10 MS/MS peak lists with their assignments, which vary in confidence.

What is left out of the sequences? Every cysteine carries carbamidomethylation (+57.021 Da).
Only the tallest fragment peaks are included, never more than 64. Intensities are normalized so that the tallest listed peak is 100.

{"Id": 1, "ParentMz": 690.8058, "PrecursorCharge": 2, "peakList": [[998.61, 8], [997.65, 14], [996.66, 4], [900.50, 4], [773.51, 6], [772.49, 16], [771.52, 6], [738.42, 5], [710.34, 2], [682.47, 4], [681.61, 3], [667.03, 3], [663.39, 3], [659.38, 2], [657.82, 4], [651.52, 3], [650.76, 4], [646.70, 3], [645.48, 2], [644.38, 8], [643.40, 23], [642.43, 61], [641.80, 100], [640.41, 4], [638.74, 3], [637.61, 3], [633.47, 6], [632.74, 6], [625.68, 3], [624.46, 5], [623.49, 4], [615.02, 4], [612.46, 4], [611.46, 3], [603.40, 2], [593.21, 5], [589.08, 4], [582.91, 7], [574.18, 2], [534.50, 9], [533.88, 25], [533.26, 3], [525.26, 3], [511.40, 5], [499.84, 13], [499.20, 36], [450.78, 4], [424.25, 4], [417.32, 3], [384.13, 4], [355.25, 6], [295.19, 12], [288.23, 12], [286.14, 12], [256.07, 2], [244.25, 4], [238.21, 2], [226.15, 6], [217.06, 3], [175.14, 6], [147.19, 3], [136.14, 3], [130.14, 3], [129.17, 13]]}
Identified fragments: [(641.80, "prec-H3PO4(2+)"), (642.43, "y5"), (533.88, "y9-H3PO4(2+)"), (643.40, "y5+i"), (129.17, "y1-H2O"), (286.14, "a3"), (534.50, "y8(2+)"), (226.15, "y2-H2O"), (771.52, "y6"), (355.25, "y3-H2O"), (624.46, "y5-H2O"), (900.50, "y7"), (244.25, "y2"), (147.19, "y1"), (217.06, "b2")]
Rank 1: ESPS[+79.9663]EERLEPK (0.50); alternatively ESS[+79.9663]PEERLEPK (0.40); alternatively ESPS[+79.9663]EELREPK (0.05)
Precursor neutral mass: 1379.597 Da

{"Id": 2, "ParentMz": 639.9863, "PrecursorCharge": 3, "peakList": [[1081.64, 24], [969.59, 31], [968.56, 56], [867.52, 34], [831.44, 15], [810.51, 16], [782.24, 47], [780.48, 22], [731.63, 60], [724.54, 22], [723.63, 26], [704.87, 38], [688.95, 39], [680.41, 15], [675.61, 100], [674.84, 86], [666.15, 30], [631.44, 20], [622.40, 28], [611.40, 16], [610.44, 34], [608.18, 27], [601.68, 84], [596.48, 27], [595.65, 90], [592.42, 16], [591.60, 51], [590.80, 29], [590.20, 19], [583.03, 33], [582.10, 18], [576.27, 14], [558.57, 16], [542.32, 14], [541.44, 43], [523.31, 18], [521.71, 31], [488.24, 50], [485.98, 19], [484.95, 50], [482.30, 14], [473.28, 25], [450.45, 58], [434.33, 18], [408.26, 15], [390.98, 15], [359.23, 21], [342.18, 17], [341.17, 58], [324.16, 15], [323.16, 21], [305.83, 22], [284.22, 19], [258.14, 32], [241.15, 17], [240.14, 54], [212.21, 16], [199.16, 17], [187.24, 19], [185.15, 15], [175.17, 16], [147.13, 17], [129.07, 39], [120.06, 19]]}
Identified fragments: [(674.84, "b13-H3PO4(2+) or y13-H3PO4(2+)"), (731.63, "b14-H3PO4(2+) or y14-H3PO4(2+)"), (341.17, "y3-H2O or b3-H2O"), (968.56, "y9"), (240.14, "b2-H2O"), (484.95, "y9(2+)"), (782.24, "y15-H3PO4(2+)"), (541.44, "y10(2+)"), (610.44, "y5"), (867.52, "y8"), (258.14, "b2"), (969.59, "y9+i"), (723.63, "b13(2+) or y6"), (473.28, "y4"), (1081.64, "y10"), (305.83, "y5(2+)"), (359.23, "y3 or b3"), (434.33, "y8(2+)"), (175.17, "y1"), (611.40, "y5+i"), (390.98, "y7(2+)")]
Rank 1: EQTLS[+79.9663]PTITSGLHNIAR (0.70); alternatively EQTLSPT[+79.9663]ITSGLHNIAR (0.20); alternatively EQT[+79.9663]LSPTITSGLHNIAR (0.05)
Precursor neutral mass: 1916.937 Da

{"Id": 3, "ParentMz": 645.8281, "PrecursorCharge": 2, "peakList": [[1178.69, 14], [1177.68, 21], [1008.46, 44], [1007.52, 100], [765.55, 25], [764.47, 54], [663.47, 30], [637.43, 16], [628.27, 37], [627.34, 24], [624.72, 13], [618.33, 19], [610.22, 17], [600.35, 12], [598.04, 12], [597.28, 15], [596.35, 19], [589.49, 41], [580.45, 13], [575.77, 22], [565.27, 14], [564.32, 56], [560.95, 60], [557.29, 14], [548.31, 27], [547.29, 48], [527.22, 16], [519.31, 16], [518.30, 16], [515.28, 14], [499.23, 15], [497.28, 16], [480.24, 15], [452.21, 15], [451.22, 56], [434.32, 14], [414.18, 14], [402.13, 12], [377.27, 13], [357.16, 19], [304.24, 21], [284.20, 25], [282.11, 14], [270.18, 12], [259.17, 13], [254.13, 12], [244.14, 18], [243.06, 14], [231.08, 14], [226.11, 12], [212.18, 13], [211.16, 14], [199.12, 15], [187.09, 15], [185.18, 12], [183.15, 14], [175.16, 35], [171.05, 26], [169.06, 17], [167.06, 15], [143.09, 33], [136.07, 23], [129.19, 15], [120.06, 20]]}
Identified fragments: [(1007.52, "y7"), (560.95, "y8(2+)"), (451.22, "y3"), (564.32, "y4"), (764.47, "y6"), (547.29, "y4-NH3"), (1008.46, "y7+i"), (589.49, "y9(2+)"), (628.27, "b5"), (175.16, "y1"), (143.09, "a2"), (663.47, "y5"), (171.05, "b2"), (284.20, "b3"), (765.55, "y6+i"), (304.24, "y2"), (1177.68, "y9"), (120.06, "imm F"), (610.22, "b5-H2O"), (527.22, "b4"), (452.21, "y3+i"), (499.23, "a4"), (565.27, "y4+i"), (1178.69, "y9+i"), (600.35, "a5")]
Rank 1: LGIY[+79.9663]TVLFER (0.99)
Mass error: -0.3 ppm | Matched intensity: 58% | Cleavages seen: 9 of 9 | Precursor neutral mass: 1289.642 Da

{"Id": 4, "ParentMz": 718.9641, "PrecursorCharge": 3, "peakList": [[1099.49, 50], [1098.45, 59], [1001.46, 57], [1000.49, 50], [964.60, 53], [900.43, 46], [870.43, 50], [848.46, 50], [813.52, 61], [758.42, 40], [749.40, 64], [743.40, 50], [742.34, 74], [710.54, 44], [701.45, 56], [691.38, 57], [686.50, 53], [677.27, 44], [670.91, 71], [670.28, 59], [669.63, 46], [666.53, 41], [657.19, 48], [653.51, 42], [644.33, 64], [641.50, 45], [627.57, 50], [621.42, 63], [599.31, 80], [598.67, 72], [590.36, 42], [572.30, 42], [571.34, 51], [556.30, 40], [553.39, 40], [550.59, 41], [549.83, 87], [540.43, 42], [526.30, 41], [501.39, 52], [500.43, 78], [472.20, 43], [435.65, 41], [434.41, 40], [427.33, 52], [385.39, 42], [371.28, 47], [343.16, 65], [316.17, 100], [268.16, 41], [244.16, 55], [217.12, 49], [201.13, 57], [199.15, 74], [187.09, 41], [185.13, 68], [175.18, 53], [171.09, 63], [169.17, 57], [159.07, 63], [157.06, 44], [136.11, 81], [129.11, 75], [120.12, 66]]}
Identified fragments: none made
Rank 1: no peptide assigned
Precursor neutral mass: 2153.870 Da

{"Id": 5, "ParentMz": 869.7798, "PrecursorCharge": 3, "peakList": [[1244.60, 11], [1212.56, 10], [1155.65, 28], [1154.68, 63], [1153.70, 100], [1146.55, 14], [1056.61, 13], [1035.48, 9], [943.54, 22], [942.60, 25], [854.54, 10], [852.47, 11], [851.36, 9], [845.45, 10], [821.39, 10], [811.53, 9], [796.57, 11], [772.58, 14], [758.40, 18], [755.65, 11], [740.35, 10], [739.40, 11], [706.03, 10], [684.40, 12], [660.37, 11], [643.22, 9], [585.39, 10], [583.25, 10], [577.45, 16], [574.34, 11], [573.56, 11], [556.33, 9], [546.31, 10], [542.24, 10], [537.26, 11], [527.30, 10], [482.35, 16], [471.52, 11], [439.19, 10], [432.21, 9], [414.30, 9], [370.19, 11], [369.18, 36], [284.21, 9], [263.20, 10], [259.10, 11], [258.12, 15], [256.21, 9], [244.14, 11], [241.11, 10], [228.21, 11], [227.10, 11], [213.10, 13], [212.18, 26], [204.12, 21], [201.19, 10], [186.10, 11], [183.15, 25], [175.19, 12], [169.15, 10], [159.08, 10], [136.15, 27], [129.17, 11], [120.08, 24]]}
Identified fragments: none made
Rank 1: unknown
Precursor neutral mass: 2606.318 Da

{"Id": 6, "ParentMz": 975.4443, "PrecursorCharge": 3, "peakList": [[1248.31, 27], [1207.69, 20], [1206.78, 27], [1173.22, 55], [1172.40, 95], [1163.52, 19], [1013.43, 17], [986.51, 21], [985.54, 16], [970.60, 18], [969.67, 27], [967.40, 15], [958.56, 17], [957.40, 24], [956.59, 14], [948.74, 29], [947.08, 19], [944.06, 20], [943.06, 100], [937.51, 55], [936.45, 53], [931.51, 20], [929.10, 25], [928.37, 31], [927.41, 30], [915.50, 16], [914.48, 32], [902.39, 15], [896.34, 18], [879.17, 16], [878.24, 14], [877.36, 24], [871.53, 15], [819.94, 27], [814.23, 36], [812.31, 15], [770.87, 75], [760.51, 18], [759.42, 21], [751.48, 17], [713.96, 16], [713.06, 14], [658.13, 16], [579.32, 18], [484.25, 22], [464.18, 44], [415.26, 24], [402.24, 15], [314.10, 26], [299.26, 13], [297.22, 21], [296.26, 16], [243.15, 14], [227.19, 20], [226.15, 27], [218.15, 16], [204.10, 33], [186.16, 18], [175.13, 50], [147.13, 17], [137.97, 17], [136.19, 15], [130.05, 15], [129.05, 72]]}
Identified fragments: none made
Rank 1: not identified
Precursor neutral mass: 2923.311 Da

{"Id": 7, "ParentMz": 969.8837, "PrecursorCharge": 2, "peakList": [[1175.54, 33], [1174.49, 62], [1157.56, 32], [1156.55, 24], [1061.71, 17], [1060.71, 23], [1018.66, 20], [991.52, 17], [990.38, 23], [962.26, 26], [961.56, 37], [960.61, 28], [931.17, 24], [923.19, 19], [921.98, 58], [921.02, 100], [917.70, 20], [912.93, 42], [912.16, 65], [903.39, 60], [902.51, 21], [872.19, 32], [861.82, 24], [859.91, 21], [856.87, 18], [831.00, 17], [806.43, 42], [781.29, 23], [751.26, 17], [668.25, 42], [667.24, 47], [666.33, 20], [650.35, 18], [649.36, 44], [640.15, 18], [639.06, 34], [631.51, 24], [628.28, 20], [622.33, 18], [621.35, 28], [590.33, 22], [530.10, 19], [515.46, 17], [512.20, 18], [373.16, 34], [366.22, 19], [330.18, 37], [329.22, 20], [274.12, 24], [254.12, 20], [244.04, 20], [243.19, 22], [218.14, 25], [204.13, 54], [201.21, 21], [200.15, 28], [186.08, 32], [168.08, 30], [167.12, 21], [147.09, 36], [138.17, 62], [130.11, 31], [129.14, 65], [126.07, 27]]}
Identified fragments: [(921.02, "prec-H3PO4(2+)"), (129.14, "y1-H2O"), (1174.49, "y11-H3PO4"), (667.24, "b6"), (649.36, "b6-H2O"), (806.43, "y7"), (330.18, "b3"), (147.09, "y1"), (200.15, "y2-H2O"), (218.14, "y2"), (990.38, "y9-H2O or a9"), (590.33, "y5"), (329.22, "y3-H2O"), (530.10, "b5"), (650.35, "b6-H2O+i"), (512.20, "b5-H2O")]
Rank 1: EAELSHPS[+79.9663]SDSEENEAK (0.50); alternatively EAELSHPSS[+79.9663]DSEENEAK (0.45)
Precursor neutral mass: 1937.753 Da

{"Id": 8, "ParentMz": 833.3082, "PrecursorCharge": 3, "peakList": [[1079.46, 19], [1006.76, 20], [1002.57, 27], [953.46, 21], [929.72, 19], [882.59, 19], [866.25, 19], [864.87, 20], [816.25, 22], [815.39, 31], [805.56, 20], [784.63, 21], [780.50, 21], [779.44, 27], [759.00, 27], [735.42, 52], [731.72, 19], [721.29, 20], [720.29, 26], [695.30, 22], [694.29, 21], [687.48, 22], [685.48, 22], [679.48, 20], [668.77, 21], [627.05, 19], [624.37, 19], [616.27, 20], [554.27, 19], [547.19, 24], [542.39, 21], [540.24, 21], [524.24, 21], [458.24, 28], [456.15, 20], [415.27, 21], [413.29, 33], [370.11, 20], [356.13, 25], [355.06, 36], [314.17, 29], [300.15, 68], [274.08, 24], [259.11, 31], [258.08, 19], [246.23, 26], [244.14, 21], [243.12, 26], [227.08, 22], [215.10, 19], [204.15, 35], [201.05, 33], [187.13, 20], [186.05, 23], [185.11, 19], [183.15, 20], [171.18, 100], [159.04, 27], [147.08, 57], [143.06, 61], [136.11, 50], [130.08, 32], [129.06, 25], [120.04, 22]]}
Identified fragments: [(171.18, "b2"), (300.15, "b3"), (143.06, "a2"), (147.08, "y1"), (136.11, "imm Y"), (413.29, "b4"), (130.08, "y1-NH3"), (159.04, "imm W"), (779.44, "y6-H3PO4"), (759.00, "b13-H2O(2+)"), (246.23, "y2"), (547.19, "y4"), (415.27, "y3-NH3"), (542.39, "b5"), (953.46, "y8-H3PO4"), (616.27, "y5-H3PO4")]
Rank 1: VAELEEEQS[+79.9663]QGS[+79.9663]SSYS[+79.9663]DWVK (0.55); alternatively VAELEEEQSQGS[+79.9663]S[+79.9663]SYS[+79.9663]DWVK (0.10); alternatively VAELEEEQS[+79.9663]QGSS[+79.9663]SYS[+79.9663]DWVK (0.10); alternatively VAELEEEQS[+79.9663]QGS[+79.9663]SS[+79.9663]YSDWVK (0.05)
Precursor neutral mass: 2496.903 Da

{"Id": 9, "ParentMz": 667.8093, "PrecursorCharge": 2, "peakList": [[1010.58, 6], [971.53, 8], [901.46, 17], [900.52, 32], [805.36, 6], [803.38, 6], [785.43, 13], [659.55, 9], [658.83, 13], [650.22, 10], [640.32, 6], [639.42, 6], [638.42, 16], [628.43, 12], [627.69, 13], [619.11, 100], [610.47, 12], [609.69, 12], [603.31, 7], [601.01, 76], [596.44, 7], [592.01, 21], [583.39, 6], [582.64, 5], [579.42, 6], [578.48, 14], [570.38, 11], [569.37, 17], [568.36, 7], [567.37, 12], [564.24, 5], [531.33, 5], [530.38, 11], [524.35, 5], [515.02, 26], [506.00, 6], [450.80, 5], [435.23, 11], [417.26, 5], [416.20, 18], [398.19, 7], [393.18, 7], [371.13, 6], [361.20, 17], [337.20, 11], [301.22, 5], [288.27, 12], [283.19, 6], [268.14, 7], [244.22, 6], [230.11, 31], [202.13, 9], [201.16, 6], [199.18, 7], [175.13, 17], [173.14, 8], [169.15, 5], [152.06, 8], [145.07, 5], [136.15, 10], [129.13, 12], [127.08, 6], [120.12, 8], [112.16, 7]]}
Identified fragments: none made
Rank 1: unidentified
Precursor neutral mass: 1333.604 Da

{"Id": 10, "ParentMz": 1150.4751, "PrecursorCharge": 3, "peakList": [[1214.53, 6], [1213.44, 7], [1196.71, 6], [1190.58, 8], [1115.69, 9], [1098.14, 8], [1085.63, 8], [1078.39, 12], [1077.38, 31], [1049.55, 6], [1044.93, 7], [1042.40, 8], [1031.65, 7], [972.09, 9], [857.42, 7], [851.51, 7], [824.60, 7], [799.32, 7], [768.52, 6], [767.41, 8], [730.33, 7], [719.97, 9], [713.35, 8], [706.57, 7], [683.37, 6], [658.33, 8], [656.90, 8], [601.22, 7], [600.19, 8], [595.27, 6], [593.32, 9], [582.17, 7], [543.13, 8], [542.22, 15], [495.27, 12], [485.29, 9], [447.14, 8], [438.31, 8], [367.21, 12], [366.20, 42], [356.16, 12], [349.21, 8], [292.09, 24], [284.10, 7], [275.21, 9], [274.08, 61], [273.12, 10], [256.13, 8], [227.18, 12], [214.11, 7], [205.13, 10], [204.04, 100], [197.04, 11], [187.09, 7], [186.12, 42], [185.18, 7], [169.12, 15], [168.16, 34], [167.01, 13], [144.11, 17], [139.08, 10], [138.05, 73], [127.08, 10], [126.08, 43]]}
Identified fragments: none made
Rank 1: no reliable match
Precursor neutral mass: 3448.403 Da

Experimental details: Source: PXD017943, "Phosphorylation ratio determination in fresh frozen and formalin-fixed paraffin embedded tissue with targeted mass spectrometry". Derived from Homo sapiens. Note that the instrument was Orbitrap Fusion Lumos. Fragment tolerance: 0.5 m/z.